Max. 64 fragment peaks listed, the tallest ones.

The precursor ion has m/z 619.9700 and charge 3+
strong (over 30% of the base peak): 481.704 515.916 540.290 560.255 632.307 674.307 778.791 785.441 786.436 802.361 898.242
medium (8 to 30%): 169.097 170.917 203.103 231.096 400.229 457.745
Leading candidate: MVDKSDVPALQNC[+57.0215]PQR
Confidence: 90%
Calculated monoisotopic mass: 1856.8873 Da
Error: +0.5 ppm
Backbone bonds with an ion: 4 of 15
Organism: Pseudomonas aeruginosa
Neutral mass: 1856.888 Da
Ions assigned: 400.229 = y3, 560.255 = y4, 674.307 = y5, 802.361 = y6

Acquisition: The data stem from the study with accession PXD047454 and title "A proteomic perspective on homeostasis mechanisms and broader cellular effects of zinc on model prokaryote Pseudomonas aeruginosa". The sample comes from Pseudomonas aeruginosa PAO1. Recorded for this sample: material: cells; medium: M9 minimal medium; time: 16 h (mid-log phase). Digestion: trypsin. Acquisition instrument: Q Exactive.